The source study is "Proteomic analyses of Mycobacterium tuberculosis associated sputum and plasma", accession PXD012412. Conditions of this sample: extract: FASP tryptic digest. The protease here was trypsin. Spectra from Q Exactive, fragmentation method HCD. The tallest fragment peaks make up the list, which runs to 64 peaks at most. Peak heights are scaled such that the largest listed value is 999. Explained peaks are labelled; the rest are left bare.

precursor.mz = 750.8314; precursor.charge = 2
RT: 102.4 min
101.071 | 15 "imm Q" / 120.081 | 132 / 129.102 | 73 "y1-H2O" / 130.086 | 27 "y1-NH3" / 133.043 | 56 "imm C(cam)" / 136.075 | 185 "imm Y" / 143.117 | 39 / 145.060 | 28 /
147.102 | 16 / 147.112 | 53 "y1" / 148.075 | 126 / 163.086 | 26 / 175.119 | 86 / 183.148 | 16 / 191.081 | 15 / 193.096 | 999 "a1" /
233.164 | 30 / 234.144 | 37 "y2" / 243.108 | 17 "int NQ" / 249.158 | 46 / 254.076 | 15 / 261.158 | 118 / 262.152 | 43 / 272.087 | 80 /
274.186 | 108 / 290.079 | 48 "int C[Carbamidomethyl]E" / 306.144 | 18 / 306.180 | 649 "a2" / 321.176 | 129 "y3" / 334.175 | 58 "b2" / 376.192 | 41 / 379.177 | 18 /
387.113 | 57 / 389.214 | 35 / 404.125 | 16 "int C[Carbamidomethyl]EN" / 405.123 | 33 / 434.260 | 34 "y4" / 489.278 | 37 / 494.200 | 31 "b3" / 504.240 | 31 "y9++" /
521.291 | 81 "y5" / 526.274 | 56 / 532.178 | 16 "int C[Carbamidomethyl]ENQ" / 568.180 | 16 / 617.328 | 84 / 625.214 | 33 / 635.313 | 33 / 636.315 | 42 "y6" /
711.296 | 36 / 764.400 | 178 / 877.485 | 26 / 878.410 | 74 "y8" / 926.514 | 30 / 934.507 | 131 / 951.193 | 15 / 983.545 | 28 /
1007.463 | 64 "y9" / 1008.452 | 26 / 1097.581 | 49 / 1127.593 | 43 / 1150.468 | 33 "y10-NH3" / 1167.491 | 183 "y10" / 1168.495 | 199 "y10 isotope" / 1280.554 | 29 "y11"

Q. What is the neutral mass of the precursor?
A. 1499.648 Da, calculated as (m/z − 1.00728) × 2.

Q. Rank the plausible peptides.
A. [Carbamidomethyl]-YIC[Carbamidomethyl]ENQDSISSK
Reliability: 85%
Competing matches: something unlisted - 15%

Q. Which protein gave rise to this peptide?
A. Albumin (ALB, P02768, Homo sapiens), residues 287 to 298.

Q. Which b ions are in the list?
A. b2 and b3.

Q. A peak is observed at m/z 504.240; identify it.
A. m/z 504.240 is y9++: the last 9 residues (ENQDSISSK), charge 2+.